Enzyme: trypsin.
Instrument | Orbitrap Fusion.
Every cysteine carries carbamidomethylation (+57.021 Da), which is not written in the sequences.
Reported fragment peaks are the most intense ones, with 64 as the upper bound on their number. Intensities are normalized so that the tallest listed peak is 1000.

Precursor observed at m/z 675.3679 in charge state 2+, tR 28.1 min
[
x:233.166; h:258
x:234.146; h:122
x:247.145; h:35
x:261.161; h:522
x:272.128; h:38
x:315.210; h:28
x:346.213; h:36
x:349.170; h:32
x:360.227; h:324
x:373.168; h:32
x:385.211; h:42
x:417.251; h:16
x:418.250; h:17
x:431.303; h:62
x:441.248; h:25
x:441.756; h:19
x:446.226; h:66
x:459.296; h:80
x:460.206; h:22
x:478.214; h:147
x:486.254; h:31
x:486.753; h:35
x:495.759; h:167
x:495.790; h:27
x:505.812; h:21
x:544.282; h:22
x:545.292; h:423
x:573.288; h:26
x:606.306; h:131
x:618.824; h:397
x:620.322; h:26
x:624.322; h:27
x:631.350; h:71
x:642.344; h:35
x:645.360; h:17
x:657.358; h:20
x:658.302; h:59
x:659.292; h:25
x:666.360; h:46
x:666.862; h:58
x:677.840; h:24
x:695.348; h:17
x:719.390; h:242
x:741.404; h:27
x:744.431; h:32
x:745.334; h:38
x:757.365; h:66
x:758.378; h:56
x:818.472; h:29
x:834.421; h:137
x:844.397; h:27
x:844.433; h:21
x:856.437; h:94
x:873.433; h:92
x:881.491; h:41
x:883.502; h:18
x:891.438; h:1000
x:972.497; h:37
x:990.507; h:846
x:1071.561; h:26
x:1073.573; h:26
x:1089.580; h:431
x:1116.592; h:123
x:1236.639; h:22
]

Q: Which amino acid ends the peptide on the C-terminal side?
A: K (lysine).

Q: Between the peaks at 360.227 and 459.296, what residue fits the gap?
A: The residue mass of valine (V) is 99.068, which matches the gap of 99.069.

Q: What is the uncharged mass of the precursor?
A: 1348.721 Da [(m/z − 1.00728) × 2].

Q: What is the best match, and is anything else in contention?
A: LFVVGDLKEDSK
How sure: 99%
Alternatives: none close

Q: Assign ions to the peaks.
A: 233.166 = a2 | 234.146 = y2 | 247.145 = int FV | 261.161 = b2 | 346.213 = int FVV | 349.170 = y3 | 360.227 = b3 | 373.168 = int KED | 431.303 = a4 | 446.226 = y8^2 | 459.296 = b4 | 460.206 = y4-H2O | 478.214 = y4 | 486.254 = int DLKE | 486.753 = y9-H2O^2 | 495.759 = y9^2 | 545.292 = y10^2 | 606.306 = y5 | 618.824 = y11^2 | 631.350 = b6 | 666.360 = precursor-H2O^2 | 666.862 = precursor-NH3^2 | 719.390 = y6 | 744.431 = b7 | 834.421 = y7 | 873.433 = y8-H2O | 891.438 = y8 | 972.497 = y9-H2O | 990.507 = y9 | 1071.561 = y10-H2O | 1089.580 = y10 | 1116.592 = b10 | 1236.639 = y11

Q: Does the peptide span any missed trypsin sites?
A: 1, after K8.

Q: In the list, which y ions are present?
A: y2, y3, y4, y5, y6, y7, y8, y9, y10 and y11.

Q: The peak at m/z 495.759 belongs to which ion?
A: Ion y9^2 is the peak at m/z 495.759: the last 9 residues (VGDLKEDSK), charge 2+.

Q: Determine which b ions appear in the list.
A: b2, b3, b4, b6, b7 and b10.